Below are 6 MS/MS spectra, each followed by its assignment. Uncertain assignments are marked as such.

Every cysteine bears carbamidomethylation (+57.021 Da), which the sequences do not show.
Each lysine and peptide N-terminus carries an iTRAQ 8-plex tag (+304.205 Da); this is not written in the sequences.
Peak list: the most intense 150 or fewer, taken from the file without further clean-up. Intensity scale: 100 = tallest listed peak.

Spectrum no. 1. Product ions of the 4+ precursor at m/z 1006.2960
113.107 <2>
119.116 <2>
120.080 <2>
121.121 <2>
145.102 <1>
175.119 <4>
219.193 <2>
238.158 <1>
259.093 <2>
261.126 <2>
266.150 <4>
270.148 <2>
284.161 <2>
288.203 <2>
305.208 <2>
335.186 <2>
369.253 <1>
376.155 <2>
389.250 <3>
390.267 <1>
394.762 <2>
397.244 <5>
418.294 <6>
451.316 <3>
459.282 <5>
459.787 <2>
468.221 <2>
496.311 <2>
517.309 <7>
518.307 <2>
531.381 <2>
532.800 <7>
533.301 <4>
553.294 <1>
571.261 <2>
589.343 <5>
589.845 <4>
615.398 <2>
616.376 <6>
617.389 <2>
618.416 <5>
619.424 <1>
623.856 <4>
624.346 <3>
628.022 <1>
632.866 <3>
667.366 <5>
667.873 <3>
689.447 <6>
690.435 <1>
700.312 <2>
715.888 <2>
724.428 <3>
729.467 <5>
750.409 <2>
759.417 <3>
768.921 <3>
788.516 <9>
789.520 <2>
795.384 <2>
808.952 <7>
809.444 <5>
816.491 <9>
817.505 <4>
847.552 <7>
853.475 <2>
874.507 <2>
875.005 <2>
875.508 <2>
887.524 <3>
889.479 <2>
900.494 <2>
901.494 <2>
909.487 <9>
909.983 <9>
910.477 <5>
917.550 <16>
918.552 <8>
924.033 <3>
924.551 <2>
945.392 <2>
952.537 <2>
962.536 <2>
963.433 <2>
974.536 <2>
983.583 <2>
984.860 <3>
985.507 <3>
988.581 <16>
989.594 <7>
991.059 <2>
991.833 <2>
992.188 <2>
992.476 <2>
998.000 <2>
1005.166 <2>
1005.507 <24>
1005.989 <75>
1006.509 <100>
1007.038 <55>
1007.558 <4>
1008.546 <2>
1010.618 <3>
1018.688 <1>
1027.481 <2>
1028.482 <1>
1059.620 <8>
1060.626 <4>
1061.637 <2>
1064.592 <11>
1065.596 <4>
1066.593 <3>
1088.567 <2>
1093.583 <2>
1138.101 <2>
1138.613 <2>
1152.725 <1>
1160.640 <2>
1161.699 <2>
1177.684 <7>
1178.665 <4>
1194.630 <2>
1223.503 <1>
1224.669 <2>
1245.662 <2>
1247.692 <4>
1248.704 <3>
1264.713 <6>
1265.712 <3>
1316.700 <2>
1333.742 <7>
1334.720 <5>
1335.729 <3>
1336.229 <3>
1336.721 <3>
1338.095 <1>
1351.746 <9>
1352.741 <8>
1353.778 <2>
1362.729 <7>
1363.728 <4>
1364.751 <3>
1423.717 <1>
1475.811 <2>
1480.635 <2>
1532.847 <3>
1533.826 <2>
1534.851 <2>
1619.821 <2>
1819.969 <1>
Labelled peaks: 175.119: y1+ +R, 288.203: y2+ +L, 389.250: y3+ +T, 517.309: y4+ +Q, 616.376: y5+ +V, 729.467: y6+ +L, 816.491: y7+ +S, 459.282: y8++ +T, 988.581: y9+ +A, 1059.620: y10+ +A, 1247.692: y12+ +ST, 624.346: y12++, 1362.729: y13+ +D, 1475.811: y14+ +L, 1532.847: y15+ +G, 909.487: y18++ +PTS, 418.294: b1+ +L, 618.416: b3+ +SI, 689.447: b4+ +A, 788.516: b5+ +V, 917.550: b6+ +E, 1064.592: b7+ +M[+15.9949], 1177.684: b8+ +I, 1264.713: b9+ +S, 1351.746: b10+ +S, 900.494: y18-H2O++, 1333.742: b10-H2O+, 261.126: int(M[+15.9949]I), 266.150: int(PSV-H2O), 284.161: int(PSV), 376.155: int(VEM[+15.9949]), 397.244: int(PSVI), 496.311: int(PSVIV), 113.107: tag reporter, 119.116: tag reporter, 121.121: tag reporter, 459.787: y8++ isotope, 619.424: b3+ isotope, 789.520: b5+ isotope, 909.983: y18++ isotope, 910.477: y18++ 2nd isotope, 918.552: b6+ isotope, 1060.626: y10+ isotope, 1061.637: y10+ 2nd isotope, 1065.596: b7+ isotope, 1066.593: b7+ 2nd isotope, 1248.704: y12+ isotope, 1265.712: b9+ isotope, 1352.741: b10+ isotope, 1363.728: y13+ isotope
Top candidate: LSIAVEM[+15.9949]ISSPSVIVLDEPTSGLDSTAATSLVQTLR via the M+1 peak
How sure: very strong
Alternative assignments: none found
Backbone bonds with an ion: 24 of 35
Observed mass: 4021.155 Da (M+1 peak)

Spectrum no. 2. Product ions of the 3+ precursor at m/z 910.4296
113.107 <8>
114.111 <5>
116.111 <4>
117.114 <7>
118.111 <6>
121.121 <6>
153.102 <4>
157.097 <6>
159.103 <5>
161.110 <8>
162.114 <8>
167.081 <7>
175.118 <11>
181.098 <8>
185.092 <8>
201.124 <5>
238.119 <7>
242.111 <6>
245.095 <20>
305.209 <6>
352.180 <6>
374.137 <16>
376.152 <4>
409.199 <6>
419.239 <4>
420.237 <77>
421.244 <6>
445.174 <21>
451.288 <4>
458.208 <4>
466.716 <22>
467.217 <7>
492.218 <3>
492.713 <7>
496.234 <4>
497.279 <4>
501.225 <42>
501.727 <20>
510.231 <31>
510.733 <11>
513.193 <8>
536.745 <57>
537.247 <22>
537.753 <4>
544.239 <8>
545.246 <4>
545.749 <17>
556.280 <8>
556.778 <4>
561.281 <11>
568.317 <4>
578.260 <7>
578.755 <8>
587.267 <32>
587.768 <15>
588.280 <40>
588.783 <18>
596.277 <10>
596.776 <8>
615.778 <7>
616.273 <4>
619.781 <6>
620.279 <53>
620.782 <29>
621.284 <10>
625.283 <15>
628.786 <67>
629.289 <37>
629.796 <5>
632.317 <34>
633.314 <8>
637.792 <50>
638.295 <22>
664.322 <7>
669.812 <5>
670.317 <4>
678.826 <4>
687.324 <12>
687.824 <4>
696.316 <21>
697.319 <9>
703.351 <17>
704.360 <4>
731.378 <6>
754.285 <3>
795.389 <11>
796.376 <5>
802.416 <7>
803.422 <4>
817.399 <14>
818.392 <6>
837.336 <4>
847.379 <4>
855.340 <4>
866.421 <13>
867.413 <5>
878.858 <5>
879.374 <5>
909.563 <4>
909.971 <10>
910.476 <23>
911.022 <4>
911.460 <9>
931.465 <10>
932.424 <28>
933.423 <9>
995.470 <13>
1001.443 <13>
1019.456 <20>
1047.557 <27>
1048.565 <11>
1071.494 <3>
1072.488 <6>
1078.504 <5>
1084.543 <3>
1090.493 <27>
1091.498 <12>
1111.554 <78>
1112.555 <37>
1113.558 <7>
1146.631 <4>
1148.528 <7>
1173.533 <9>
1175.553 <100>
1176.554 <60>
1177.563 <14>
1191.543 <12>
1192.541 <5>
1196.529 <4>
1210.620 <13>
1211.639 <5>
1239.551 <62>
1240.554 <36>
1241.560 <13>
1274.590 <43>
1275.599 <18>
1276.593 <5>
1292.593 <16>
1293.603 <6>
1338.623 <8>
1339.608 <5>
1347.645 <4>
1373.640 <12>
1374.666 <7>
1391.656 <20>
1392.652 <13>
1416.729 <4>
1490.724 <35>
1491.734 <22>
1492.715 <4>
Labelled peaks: 175.118: y1+ +R, 625.283: y5+, 696.316: y6+ +A, 795.389: y7+ +V, 866.421: y8+ +A, 995.470: y9+ +E, 1239.551: y11+ +PM[+15.9949], 620.279: y11++, 1338.623: y12+ +V, 669.812: y12++, 420.237: b1+ +D, 632.317: b3+ +PD, 703.351: b4+ +A, 817.399: b5+ +N, 932.424: b6+ +D, 1019.456: b7+ +S, 1090.493: b8+ +A, 1191.543: b9+ +T, 1292.593: b10+ +T, 1391.656: b11+ +V, 1490.724: b12+ +V, 1078.504: y10-CH4SO+, 1175.553: y11-CH4SO+, 588.280: y11-CH4SO++, 1001.443: b7-H2O+, 1072.488: b8-H2O+, 1173.533: b9-H2O+, 1274.590: b10-H2O+, 1373.640: b11-H2O+, 374.137: int(PM[+15.9949]E), 445.174: int(PM[+15.9949]EA), 513.193: int(PDAND), 544.239: int(PM[+15.9949]EAV), 113.107: tag reporter, 114.111: tag reporter, 116.111: tag reporter, 117.114: tag reporter, 118.111: tag reporter, 121.121: tag reporter, 421.244: b1+ isotope, 545.246: int(PM[+15.9949]EAV) isotope, 588.783: y11-CH4SO++ isotope, 620.782: y11++ isotope, 621.284: y11++ 2nd isotope, 670.317: y12++ isotope, 697.319: y6+ isotope, 704.360: b4+ isotope, 933.423: b6+ isotope, 1091.498: b8+ isotope, 1176.554: y11-CH4SO+ isotope, 1177.563: y11-CH4SO+ 2nd isotope, 1192.541: b9+ isotope, 1240.554: y11+ isotope, 1241.560: y11+ 2nd isotope, 1275.599: b10-H2O+ isotope, 1276.593: b10-H2O+ 2nd isotope, 1293.603: b10+ isotope, 1392.652: b11+ isotope, 1491.734: b12+ isotope
Top candidate: DPDANDSATTVVPM[+15.9949]EAVAGMM[+31.9898]VR
How sure: weak
Alternative assignments: DPDANDSATTVVPM[+15.9949]EAVAGM[+31.9898]MVR, very weak
Positional isomers that this scan does not fully resolve.
Observed mass: 2728.267 Da

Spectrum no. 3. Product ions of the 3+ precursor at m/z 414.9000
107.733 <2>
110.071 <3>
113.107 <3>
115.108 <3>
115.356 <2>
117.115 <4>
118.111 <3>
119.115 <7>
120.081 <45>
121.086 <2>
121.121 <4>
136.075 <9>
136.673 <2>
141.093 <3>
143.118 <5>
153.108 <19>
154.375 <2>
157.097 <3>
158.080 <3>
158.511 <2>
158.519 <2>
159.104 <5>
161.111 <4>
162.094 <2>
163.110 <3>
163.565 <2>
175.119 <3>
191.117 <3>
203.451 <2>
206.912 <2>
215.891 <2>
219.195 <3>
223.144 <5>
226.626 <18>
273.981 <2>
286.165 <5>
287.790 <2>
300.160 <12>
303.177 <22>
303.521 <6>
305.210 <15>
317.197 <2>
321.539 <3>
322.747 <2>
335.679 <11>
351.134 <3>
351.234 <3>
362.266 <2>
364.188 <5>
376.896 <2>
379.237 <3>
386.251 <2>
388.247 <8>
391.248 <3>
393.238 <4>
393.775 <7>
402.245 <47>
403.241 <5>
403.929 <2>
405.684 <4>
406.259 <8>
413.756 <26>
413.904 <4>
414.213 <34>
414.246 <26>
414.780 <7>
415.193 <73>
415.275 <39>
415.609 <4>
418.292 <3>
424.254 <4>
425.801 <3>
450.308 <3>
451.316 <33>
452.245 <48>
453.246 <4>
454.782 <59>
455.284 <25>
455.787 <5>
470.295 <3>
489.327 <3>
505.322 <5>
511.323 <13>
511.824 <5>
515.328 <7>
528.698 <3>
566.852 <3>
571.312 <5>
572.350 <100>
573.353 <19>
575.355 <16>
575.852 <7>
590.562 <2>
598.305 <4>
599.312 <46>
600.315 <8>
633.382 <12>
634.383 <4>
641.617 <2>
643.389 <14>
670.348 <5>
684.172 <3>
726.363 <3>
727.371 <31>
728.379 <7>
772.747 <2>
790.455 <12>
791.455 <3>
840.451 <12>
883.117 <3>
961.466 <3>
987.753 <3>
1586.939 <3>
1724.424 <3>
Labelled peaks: 175.119: y1+ +R, 303.177: y3+ +GA, 402.245: y4+ +V, 515.328: y5+ +I, 572.350: y6+ +G, 643.389: y7+ +A, 790.455: y8+ +F, 452.245: b1+ +M[+15.9949], 599.312: b2+ +F, 670.348: b3+ +A, 727.371: b4+ +G, 840.451: b5+ +I, 424.254: a1+, 571.312: a2+, 393.238: precursor-CH4SO+++, 157.097: int(VG), 305.210: intact tag, 113.107: tag reporter, 115.108: tag reporter, 117.115: tag reporter, 118.111: tag reporter, 119.115: tag reporter, 121.121: tag reporter, 453.246: b1+ isotope, 573.353: y6+ isotope, 600.315: b2+ isotope, 728.379: b4+ isotope, 791.455: y8+ isotope
Top candidate: M[+15.9949]FAGIVGAR via the M+1 peak
How sure: very strong
Alternative assignments: none found
Backbone bonds with an ion: 7 of 8
Observed mass: 1241.678 Da (M+1 peak)

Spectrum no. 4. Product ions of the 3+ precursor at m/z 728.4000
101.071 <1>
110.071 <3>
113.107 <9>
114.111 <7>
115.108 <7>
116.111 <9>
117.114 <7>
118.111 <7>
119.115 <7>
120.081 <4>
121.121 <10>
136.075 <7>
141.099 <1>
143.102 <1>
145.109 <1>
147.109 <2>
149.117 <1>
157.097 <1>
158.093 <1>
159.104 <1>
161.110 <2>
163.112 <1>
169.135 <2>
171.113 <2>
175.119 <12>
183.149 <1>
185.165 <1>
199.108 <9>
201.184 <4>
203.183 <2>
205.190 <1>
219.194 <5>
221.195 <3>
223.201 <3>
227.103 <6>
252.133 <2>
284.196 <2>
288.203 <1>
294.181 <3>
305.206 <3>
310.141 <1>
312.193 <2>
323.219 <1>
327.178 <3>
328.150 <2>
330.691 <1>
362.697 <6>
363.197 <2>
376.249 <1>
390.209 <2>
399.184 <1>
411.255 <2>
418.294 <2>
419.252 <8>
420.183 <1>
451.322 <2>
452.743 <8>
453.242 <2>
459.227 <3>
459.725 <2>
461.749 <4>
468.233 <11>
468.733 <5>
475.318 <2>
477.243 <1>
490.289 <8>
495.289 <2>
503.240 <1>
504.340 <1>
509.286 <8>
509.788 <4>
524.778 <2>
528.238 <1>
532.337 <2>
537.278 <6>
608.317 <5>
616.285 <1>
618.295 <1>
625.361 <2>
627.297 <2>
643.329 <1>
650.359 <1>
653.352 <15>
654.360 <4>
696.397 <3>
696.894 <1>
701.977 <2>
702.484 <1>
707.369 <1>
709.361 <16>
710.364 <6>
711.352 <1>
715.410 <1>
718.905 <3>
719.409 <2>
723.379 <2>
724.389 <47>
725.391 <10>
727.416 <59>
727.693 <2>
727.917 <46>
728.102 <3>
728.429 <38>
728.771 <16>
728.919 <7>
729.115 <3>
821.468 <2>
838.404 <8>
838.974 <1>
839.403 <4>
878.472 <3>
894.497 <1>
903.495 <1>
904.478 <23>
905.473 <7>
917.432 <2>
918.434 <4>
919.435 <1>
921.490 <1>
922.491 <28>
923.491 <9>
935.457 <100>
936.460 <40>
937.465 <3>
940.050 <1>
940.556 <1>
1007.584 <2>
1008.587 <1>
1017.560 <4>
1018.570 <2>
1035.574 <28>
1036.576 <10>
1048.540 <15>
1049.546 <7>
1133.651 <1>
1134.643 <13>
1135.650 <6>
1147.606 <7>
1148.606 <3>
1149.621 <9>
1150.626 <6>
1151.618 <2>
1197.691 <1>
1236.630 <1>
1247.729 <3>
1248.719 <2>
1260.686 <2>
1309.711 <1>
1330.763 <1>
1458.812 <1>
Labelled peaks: 175.119: y1+ +R, 390.209: y3+ +SQ, 537.278: y4+ +F, 608.317: y5+ +A, 709.361: y6+ +T, 838.404: y7+ +E, 935.457: y8+ +P, 468.233: y8++, 1048.540: y9+ +L, 524.778: y9++, 1147.606: y10+ +V, 1260.686: y11+ +I, 1458.812: y13+ +PT, 419.252: b1+ +N, 490.289: b2+ +A, 653.352: b3+ +Y, 724.389: b4+ +A, 922.491: b6+ +PT, 1035.574: b7+ +I, 1134.643: b8+ +V, 1247.729: b9+ +L, 158.093: y1-NH3+, 918.434: y8-NH3+, 459.227: y8-H2O++, 707.369: b4-NH3+, 904.478: b6-H2O+, 1017.560: b7-H2O+, 625.361: a3+, 696.397: a4+, 894.497: a6+, 1007.584: a7+, 171.113: int(PT-CO), 199.108: int(PT), 227.103: int(PE), 294.181: int(PTI-H2O), 310.141: int(PET-H2O), 312.193: int(PTI), 328.150: int(PET), 399.184: int(PETA), 101.071: imm. Q, 136.075: imm. Y, 113.107: tag reporter, 114.111: tag reporter, 115.108: tag reporter, 116.111: tag reporter, 117.114: tag reporter, 118.111: tag reporter, 119.115: tag reporter, 121.121: tag reporter, 459.725: y8-H2O++ isotope, 468.733: y8++ isotope, 654.360: b3+ isotope, 710.364: y6+ isotope, 725.391: b4+ isotope, 839.403: y7+ isotope, 919.435: y8-NH3+ isotope, 923.491: b6+ isotope, 936.460: y8+ isotope, 937.465: y8+ 2nd isotope, 1008.587: a7+ isotope, 1018.570: b7-H2O+ isotope, 1036.576: b7+ isotope, 1049.546: y9+ isotope, 1135.650: b8+ isotope, 1148.606: y10+ isotope
Top candidate: NAYAPTIVLPETAFSQR via the M+1 peak
How sure: very strong
Alternative assignments: none found
Backbone bonds with an ion: 14 of 16
Observed mass: 2182.178 Da (M+1 peak)

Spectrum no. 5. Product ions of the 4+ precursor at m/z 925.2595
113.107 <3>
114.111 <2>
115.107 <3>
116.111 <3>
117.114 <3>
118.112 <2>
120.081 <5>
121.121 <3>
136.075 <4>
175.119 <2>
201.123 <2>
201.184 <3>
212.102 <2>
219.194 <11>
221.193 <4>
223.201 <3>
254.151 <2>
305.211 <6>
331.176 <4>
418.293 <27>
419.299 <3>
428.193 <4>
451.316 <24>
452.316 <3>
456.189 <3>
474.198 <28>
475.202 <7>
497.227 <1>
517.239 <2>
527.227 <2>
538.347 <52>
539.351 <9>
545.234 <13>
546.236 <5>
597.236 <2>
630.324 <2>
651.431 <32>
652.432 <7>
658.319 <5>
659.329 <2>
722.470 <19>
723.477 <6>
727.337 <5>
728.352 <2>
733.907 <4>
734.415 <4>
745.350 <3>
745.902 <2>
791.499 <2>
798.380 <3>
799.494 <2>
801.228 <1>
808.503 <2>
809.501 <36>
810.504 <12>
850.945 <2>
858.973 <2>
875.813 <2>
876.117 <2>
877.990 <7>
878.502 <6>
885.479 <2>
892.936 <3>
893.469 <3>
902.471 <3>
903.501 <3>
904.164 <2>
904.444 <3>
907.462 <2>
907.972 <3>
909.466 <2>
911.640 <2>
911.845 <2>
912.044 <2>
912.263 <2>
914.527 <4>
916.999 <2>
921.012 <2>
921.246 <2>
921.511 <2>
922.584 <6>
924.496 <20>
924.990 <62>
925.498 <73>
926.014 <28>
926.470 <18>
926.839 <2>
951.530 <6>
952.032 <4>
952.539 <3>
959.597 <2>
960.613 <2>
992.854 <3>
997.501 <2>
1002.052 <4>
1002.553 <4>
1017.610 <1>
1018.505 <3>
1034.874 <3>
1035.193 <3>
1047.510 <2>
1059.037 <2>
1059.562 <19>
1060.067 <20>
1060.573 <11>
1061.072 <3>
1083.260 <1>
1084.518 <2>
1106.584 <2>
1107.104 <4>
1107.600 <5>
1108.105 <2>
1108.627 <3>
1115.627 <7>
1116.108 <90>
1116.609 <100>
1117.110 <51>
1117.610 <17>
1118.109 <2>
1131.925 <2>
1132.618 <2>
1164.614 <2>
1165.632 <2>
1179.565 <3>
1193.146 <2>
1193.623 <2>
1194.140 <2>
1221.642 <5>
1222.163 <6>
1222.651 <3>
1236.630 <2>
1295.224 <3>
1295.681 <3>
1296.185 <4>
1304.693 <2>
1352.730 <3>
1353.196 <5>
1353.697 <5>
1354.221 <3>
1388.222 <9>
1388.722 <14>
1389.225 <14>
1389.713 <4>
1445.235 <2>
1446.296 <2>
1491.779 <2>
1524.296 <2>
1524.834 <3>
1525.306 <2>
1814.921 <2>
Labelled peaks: 451.316: y1+ +K, 538.347: y2+ +S, 651.431: y3+ +I, 722.470: y4+ +A, 809.501: y5+ +S, 922.584: y6+ +L, 733.907: y12++, 418.293: b1+ +L, 799.494: b5+, 914.527: b6+ +D, 1164.614: b8+ +YS, 1221.642: b9+ +G, 877.990: b11++ +TK, 951.530: b12++ +F, 1002.052: b13++ +T, 1059.562: b14++ +D, 1116.108: b15++ +I, 1193.146: b17++ +PG, 1388.222: b21++, 1352.730: y11-NH3+, 1107.104: b15-H2O++, 201.123: int(LS), 212.102: int(PGG), 474.198: int(PGGFD), 545.234: int(PGGFDA), 136.075: imm. Y, 305.211: intact tag, 113.107: tag reporter, 114.111: tag reporter, 115.107: tag reporter, 116.111: tag reporter, 117.114: tag reporter, 118.112: tag reporter, 121.121: tag reporter, 419.299: b1+ isotope, 452.316: y1+ isotope, 475.202: int(PGGFD) isotope, 539.351: y2+ isotope, 546.236: int(PGGFDA) isotope, 652.432: y3+ isotope, 723.477: y4+ isotope, 734.415: y12++ isotope, 810.504: y5+ isotope, 952.032: b12++ isotope, 952.539: b12++ 2nd isotope, 1002.553: b13++ isotope, 1060.067: b14++ isotope, 1060.573: b14++ 2nd isotope, 1061.072: b14++ 3rd isotope, 1107.600: b15-H2O++ isotope, 1108.105: b15-H2O++ 2nd isotope, 1116.609: b15++ isotope, 1117.110: b15++ 2nd isotope, 1117.610: b15++ 3rd isotope, 1222.651: b9+ isotope, 1388.722: b21++ isotope, 1389.225: b21++ 2nd isotope
Top candidate: LPGNIDYSGTKFTDIPGGFDALSAISK via the M+1 peak
How sure: very strong
Alternative assignments: none found
Backbone bonds with an ion: 17 of 26
Observed mass: 3697.009 Da (M+1 peak)

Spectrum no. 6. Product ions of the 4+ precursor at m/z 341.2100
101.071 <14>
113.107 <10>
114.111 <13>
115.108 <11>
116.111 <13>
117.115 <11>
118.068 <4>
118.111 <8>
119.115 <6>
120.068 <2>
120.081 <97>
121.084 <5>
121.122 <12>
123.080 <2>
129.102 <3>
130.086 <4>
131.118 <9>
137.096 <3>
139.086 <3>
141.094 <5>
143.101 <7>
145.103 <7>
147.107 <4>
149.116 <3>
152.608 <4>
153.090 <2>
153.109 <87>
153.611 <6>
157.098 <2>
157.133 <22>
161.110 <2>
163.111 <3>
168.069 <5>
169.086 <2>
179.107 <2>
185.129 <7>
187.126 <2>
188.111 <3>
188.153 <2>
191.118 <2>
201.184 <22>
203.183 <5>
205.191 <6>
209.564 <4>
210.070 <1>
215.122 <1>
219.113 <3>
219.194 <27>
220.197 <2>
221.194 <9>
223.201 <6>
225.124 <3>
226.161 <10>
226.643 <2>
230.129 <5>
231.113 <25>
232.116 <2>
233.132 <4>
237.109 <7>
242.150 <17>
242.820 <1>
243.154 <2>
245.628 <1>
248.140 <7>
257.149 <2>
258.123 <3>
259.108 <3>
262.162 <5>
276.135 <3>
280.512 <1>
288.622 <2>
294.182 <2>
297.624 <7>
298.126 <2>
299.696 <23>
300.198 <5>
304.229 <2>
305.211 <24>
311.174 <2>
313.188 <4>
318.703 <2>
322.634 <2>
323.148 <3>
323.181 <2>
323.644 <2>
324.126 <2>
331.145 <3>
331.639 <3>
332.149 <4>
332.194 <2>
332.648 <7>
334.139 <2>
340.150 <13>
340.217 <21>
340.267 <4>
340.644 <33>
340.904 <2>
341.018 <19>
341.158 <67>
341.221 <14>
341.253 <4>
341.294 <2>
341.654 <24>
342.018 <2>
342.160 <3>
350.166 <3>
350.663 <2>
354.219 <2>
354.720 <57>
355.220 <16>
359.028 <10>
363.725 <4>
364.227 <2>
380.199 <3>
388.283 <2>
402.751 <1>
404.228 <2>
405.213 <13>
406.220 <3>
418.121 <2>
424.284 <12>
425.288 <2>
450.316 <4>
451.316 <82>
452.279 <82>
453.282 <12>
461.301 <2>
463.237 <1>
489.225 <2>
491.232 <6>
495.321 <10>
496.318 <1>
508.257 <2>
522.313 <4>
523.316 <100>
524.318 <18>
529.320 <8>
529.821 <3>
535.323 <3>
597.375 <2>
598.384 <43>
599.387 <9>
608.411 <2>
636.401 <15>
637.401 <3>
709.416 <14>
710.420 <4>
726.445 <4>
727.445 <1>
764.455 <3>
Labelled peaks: 598.384: y5+, 299.696: y5++, 726.445: y6+ +Q, 363.725: y6++, 242.820: y6+++, 280.512: y7+++ +L, 452.279: b1+ +F, 523.316: b2+ +A, 636.401: b3+ +L, 764.455: b4+ +Q, 709.416: y6-NH3+, 424.284: a1+, 495.321: a2+, 608.411: a3+, 313.188: int(ALQ), 101.071: imm. Q, 305.211: intact tag, 113.107: tag reporter, 114.111: tag reporter, 115.108: tag reporter, 116.111: tag reporter, 117.115: tag reporter, 118.111: tag reporter, 119.115: tag reporter, 121.122: tag reporter, 300.198: y5++ isotope, 364.227: y6++ isotope, 425.288: a1+ isotope, 453.282: b1+ isotope, 524.318: b2+ isotope, 599.387: y5+ isotope, 637.401: b3+ isotope, 710.420: y6-NH3+ isotope, 727.445: y6+ isotope
Top candidate: FALQRRPLG
How sure: moderate
Alternative assignments: none found
Observed mass: 1360.811 Da

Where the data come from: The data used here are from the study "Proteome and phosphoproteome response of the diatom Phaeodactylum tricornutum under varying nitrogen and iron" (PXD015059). The sample originates from Phaeodactylum tricornutum. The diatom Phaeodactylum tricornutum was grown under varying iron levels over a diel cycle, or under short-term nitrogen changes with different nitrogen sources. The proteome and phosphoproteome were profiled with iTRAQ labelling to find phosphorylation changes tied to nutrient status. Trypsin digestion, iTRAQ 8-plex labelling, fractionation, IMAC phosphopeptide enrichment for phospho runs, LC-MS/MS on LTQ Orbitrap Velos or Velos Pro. Protease for the digest: trypsin. These spectra were measured on LTQ Orbitrap Velos.